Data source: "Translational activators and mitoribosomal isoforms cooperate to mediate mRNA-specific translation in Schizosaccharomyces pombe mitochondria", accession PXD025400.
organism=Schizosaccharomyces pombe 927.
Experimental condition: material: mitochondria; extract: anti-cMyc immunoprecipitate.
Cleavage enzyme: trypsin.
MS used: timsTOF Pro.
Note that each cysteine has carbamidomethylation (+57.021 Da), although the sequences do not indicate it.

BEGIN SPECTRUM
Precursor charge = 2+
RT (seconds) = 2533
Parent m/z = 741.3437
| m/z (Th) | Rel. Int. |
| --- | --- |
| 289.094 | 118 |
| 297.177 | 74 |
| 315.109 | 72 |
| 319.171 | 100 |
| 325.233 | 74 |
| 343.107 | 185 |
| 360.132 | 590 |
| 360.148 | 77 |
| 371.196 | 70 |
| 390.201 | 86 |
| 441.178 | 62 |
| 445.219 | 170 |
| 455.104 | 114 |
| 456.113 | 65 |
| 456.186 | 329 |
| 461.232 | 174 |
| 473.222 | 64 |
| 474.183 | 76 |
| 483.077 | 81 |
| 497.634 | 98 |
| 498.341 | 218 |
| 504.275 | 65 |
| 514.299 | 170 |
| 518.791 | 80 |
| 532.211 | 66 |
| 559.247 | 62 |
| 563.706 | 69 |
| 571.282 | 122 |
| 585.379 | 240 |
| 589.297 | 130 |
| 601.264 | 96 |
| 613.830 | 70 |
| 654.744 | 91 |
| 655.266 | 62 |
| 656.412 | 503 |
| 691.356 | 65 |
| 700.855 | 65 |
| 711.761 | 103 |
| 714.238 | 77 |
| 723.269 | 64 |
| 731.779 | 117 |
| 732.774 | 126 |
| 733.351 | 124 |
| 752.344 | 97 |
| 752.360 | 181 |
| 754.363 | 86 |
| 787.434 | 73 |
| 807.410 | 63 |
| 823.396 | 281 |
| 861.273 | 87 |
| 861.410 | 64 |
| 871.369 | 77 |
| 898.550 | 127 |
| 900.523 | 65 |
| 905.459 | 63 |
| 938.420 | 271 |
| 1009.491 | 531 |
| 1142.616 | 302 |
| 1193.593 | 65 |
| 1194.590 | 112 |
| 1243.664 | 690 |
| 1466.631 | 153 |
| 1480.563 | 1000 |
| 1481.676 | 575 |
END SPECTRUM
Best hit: CQAIADAYQAQDK 99%
Theoretical neutral mass: 1480.6616 Da; Intensity explained: 31%; Observed mass: 1480.673 Da
Explained peaks: 289.094 is b2, 343.107 is b3-17, 360.132 is b3, 371.196 is internal AIAD, 390.201 is y3, 456.186 is b4-17, 461.232 is y4, 473.222 is b4, 571.282 is y5-18, 589.297 is y5, 752.360 is y6, 823.396 is y7, 938.420 is y8, 1193.593 is y11, 1481.676 is parent